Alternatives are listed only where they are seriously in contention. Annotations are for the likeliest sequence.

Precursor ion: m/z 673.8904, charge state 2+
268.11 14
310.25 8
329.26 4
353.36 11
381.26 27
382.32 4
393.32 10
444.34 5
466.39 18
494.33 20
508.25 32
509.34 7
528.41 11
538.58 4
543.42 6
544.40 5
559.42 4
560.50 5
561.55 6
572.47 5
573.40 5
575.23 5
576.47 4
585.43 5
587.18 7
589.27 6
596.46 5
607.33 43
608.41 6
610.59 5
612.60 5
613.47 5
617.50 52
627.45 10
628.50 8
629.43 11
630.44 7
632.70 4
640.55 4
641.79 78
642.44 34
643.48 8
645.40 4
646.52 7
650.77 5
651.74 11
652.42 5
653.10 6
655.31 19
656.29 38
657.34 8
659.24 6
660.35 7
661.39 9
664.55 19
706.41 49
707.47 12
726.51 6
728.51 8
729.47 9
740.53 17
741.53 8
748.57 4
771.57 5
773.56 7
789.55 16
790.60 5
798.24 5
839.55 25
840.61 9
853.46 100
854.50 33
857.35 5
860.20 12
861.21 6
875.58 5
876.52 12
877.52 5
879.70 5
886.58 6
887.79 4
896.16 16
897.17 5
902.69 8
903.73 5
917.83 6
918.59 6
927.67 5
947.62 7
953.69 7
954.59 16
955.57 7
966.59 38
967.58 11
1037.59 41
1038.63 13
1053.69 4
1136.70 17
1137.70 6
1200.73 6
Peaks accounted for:
b3	310.25
a4	353.36
b4	381.26
b4 iso1	382.32
y3	393.32
a5	466.39
b5	494.33
y4	508.25
y4 iso1	509.34
y5	607.33
y5 iso1	608.41
a6	613.47
y11^2	617.50
y6	706.41
y6 iso1	707.47
b7	740.53
b7 iso1	741.53
b8	839.55
b8 iso1	840.61
y7	853.46
y7 iso1	854.50
b9	954.59
b9 iso1	955.57
y8	966.59
y8 iso1	967.58
y9	1037.59
y9 iso1	1038.63
b10	1053.69
y10	1136.70
y10 iso1	1137.70
b11	1200.73
Interpretation: LPVALFVVDVM(ox)K
Probability correct: 0.99
Modified residues: oxidation on M11; Precursor error: -1.3 ppm; Stretches of unproven order: none

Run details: The peptides come from proteins digested with trypsin. Fragmentation by CID; spectra measured on LTQ Orbitrap Velos. The fragment scans are low resolution (about ±0.5 m/z).